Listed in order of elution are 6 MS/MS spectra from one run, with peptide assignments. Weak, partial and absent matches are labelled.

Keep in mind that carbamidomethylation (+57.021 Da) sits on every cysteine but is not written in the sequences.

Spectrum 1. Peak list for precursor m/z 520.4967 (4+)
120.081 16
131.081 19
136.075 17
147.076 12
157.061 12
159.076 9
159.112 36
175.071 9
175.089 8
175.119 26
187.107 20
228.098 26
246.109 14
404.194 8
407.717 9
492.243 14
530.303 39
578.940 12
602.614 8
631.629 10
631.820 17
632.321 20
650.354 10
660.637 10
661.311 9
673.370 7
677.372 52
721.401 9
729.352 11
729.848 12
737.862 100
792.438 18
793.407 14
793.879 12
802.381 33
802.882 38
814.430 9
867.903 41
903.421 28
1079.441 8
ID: VSSAMEPDREYHFGQAVR
Probability correct: 0.99
Alternative assignments: n/a
Calculated monoisotopic mass: 2077.9640 Da | Organism: Homo sapiens | Cleavage: one end was not made by the enzyme | Residues the ladder does not order: P7-D8, R9-Y11, G14-V17
Ions assigned: Imm-F 120.081 | int. SA-CO 131.081 | Imm-Y 136.075 | int. SS-CO 147.076 | int. SS-H2O 157.061 | int. SA 159.076 | a2 159.112 | int. SS 175.071 | y1 175.119 | b2 187.107 | int. SSA-H2O 228.098 | int. SSA 246.109 | int. FGQA 404.194 | y7²⁺ 407.717 | y12³⁺ 492.243 | y5 530.303 | y14³⁺ 578.940 | y15³⁺ 602.614 | y16³⁺ 631.629 | y10²⁺ 631.820 | y10²⁺ isotope 632.321 | y17³⁺ 660.637 | y6 677.372 | y12-NH3²⁺ 729.352 | y12-NH3²⁺ isotope 729.848 | y12²⁺ 737.862 | y13²⁺ 802.381 | y13²⁺ isotope 802.882 | y7 814.430 | y14²⁺ 867.903 | y15²⁺ 903.421

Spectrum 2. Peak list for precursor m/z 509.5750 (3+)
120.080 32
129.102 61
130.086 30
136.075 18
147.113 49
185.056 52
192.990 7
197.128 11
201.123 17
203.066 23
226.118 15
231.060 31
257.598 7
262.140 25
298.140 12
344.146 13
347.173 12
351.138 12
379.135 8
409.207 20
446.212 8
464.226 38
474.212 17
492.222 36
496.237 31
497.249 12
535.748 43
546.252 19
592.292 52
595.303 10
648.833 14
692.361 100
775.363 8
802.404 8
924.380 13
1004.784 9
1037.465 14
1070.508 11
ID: DDILN[Ammonia-loss]GSHPVSFDK
Probability correct: 0.70
Alternative assignments: n/a
Ions assigned: Imm-F 120.080 | y1-H2O 129.102 | y1-NH3 130.086 | y1 147.113 | int. PV 197.128 | a2 203.066 | b2 231.060 | y2 262.140 | b3 344.146 | int. N[Ammonia-loss]GSH 379.135 | y3 409.207 | y4 496.237 | y10²⁺ 535.748 | int. PVSFD 546.252 | y11²⁺ 592.292 | y5 595.303 | y12²⁺ 648.833 | y6 692.361

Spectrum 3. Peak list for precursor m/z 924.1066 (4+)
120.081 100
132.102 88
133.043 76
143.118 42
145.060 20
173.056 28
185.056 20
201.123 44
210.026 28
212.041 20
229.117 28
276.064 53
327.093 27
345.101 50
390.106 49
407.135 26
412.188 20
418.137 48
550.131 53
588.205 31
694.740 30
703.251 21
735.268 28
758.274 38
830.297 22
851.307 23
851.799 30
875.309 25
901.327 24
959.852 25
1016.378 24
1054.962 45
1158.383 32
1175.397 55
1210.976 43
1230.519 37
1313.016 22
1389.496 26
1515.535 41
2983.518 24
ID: CDNCPYNHNPDQADTDNNGEGDACAADIDGDGIL
Probability correct: 0.60
Alternative assignments: n/a
Ions assigned: y1 132.102 | a1 133.043 | b2 276.064 | int. DGDG 345.101 | b3 390.106 | int. DACA 418.137 | b4 550.131 | b9²⁺ 588.205 | b12²⁺ 758.274 | b14²⁺ 851.307 | b17²⁺ 1016.378 | b9-NH3 1158.383 | b9 1175.397 | b12 1515.535

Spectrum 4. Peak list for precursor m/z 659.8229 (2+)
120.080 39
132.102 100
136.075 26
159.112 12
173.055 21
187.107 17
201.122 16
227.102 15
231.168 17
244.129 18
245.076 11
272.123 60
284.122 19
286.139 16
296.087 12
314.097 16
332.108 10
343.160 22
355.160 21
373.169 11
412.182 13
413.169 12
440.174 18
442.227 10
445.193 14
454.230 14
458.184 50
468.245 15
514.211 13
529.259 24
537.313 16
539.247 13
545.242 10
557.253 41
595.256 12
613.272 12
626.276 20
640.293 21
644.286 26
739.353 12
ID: DGVADVSIEDSVI
Probability correct: 0.99
Alternative assignments: n/a
Calculated monoisotopic mass: 1317.6300 Da | Organism: Homo sapiens | Cleavage: one end was not made by the enzyme | Residues the ladder does not order: D1-G2, I8-S11
Ions assigned: y1 132.102 | int. VS-CO 159.112 | b2 173.055 | int. VS 187.107 | int. SI 201.122 | y2 231.168 | a3 244.129 | int. ED 245.076 | b3 272.123 | int. VAD 286.139 | int. EDS-H2O 314.097 | int. EDS 332.108 | b4 343.160 | int. ADVS 373.169 | b5-H2O 440.174 | int. SIED 445.193 | b5 458.184 | a6 529.259 | b6-H2O 539.247 | b6 557.253 | b7-H2O 626.276 | b7 644.286 | b8-H2O 739.353

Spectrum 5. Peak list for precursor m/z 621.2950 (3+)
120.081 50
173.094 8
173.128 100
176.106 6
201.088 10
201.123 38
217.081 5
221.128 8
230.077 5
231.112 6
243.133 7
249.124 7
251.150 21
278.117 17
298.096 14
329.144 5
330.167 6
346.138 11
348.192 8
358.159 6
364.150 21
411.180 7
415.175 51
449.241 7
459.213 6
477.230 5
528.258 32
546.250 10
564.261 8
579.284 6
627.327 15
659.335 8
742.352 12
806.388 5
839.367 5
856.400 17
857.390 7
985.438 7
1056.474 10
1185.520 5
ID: SLFTDLEAENDVLHCV
Probability correct: 0.99
Alternative assignments: n/a
Calculated monoisotopic mass: 1860.8564 Da | Organism: Homo sapiens | Cleavage: one end was not made by the enzyme | Residues the ladder does not order: S1-L2, C15-V16
Ions assigned: Imm-F 120.081 | int. EA-CO 173.094 | a2 173.128 | int. EA 201.088 | b2 201.123 | int. TD 217.081 | int. FT-CO 221.128 | int. ND 230.077 | int. FT-H2O 231.112 | int. LE 243.133 | int. FT 249.124 | int. LH 251.150 | y2 278.117 | int. HC 298.096 | int. NDV 329.144 | int. TDL 330.167 | int. FTD-H2O 346.138 | b3 348.192 | int. DLE 358.159 | int. FTD 364.150 | int. LHC 411.180 | y3 415.175 | b4 449.241 | int. LFTD 477.230 | y4 528.258 | b5-H2O 546.250 | b5 564.261 | y5 627.327 | b6-H2O 659.335 | y6 742.352 | b7 806.388 | y7-NH3 839.367 | y7 856.400 | y8 985.438 | y9 1056.474 | y10 1185.520

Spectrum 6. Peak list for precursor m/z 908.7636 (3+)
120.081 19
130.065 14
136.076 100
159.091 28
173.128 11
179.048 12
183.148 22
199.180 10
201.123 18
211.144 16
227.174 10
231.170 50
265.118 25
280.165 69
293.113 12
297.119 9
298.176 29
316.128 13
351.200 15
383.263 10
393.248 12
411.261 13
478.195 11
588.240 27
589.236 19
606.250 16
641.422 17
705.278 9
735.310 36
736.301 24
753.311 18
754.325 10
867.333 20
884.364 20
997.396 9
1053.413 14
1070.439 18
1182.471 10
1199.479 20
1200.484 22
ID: EYANQFMWEYSTNYGQAPLSLLV
Probability correct: 0.90
Alternative assignments: n/a
Calculated monoisotopic mass: 2723.2578 Da | Organism: Homo sapiens | Cleavage: one end was not made by the enzyme | Residues the ladder does not order: E1-Y2, A3-N4, Y10-A17, P18-L21, L22-V23
Ions assigned: Imm-F 120.081 | Imm-Y 136.076 | Imm-W 159.091 | int. LS-CO 173.128 | int. PL-CO 183.148 | int. LL-CO 199.180 | int. LS 201.123 | int. PL 211.144 | int. LL 227.174 | y2 231.170 | a2 265.118 | int. PLS-H2O 280.165 | b2 293.113 | int. PLS 298.176 | int. WE 316.128 | int. PLSL 411.261 | b4 478.195 | b5-H2O 588.240 | b5 606.250 | y6 641.422 | b6-H2O 735.310 | b6 753.311 | b7-NH3 867.333 | b7 884.364 | b8-NH3 1053.413 | b8 1070.439 | b9 1199.479 | b9 isotope 1200.484

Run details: Taxon: Homo sapiens. Sample details: material: L-PRF conditioned medium; extract: conditioned medium, 3 kDa ultrafiltration. The protease used was trypsin. Measured on LTQ Orbitrap Elite (HCD).